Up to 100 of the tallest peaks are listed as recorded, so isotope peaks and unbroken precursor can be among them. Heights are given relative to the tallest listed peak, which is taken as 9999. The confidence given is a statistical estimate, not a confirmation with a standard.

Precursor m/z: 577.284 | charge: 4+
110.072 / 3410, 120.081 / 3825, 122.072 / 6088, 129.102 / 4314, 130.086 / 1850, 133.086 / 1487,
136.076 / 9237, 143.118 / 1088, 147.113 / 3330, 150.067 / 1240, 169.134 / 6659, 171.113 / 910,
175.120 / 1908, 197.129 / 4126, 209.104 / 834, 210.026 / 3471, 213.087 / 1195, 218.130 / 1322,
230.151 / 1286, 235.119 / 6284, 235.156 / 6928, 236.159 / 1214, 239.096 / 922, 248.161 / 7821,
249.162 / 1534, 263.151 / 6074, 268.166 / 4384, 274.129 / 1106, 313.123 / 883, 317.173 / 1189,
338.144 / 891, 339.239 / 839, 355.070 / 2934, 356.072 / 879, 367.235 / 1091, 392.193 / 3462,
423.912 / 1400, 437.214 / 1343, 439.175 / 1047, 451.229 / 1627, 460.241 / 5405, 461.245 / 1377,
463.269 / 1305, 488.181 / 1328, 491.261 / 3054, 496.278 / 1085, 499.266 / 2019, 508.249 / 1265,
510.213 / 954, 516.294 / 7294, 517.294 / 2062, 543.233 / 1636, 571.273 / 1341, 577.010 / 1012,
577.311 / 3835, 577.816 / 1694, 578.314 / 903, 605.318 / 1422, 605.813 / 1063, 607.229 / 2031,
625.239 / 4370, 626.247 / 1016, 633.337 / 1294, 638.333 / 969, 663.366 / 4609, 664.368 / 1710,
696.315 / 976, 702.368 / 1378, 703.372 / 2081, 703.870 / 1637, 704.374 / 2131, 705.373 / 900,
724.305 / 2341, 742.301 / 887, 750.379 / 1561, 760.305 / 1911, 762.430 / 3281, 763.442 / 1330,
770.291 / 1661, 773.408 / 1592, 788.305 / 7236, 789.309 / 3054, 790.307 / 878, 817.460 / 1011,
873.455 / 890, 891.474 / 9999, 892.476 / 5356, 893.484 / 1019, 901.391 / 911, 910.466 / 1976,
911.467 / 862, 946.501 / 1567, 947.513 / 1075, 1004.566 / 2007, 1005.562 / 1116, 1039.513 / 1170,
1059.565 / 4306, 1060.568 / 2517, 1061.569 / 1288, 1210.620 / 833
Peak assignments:
mz,ion
110.072,imm H
129.102,y1-H2O
130.086,y1-NH3
136.076,imm Y
147.113,y1
230.151,y2-H2O
235.119,b2
248.161,y2
249.162,y2 13C
268.166,int. PVA
274.129,b3-H2O
313.123,b6^2+
338.144,int. EHA
367.235,int. PVAV
437.214,int. AVEH
439.175,b4
451.229,int. EHAI
460.241,y4
461.245,y4 13C
488.181,int. PGM(+15.99)AD
496.278,int. PVAVE
510.213,b5
571.273,y5-H2O
605.318,y11^2+
607.229,b6-H2O
625.239,b6
626.247,b6 13C
633.337,int. PVAVEH
702.368,y6
703.372,y13^2+
703.870,y13^2+ 13C
704.374,y13^2+ 13C2
724.305,b7-CH4SO
760.305,a7
770.291,b7-H2O
773.408,y7
788.305,b7
789.309,b7 13C
790.307,b7 13C2
901.391,b8
910.466,y8
911.467,y8 13C
1039.513,y9
Peptide call: HPGM(+15.99)ADYIPVAVEHAIEPDTK (high, 99%)
Modified residues: oxidation on M4
Cleavages seen: 14 of 20

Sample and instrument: Origin (species): Homo sapiens. The sample: material: ejaculated spermatozoa. The digestion used trypsin. Tandem mass spectra were obtained by HCD.